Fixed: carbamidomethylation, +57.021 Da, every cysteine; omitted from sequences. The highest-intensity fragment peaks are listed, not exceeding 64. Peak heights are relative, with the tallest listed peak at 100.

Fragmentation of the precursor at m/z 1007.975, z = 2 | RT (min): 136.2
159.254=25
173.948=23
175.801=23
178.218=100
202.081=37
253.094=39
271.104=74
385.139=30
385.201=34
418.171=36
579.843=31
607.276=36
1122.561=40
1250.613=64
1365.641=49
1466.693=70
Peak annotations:
m/z 202.081: b2
m/z 271.104: b3-H2O
m/z 418.171: b4-H2O
m/z 607.276: y5
m/z 1122.561: y10
m/z 1250.613: y12
m/z 1365.641: y13
m/z 1466.693: y14
Best candidate: NSSFLTDGASAMLIMAEEK
Confidence: high
PTMs: none | Calculated monoisotopic mass: 2013.9387 Da | Protein match: Trifunctional enzyme subunit beta, mitochondrial (HADHB, P55084) | Position in protein: 307-325 | Protein's organism: Homo sapiens | Neutral mass: 2013.935 Da | Termini: one end was not made by the enzyme

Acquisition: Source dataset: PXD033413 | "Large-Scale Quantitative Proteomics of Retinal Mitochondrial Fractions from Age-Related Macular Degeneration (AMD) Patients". The specimen is from Homo sapiens. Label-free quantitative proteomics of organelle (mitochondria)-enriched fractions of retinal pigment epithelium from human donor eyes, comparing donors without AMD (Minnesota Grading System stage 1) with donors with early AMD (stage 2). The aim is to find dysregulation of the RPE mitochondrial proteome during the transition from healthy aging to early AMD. The proteins underwent trypsin digestion. Source instrument: Orbitrap Fusion Lumos.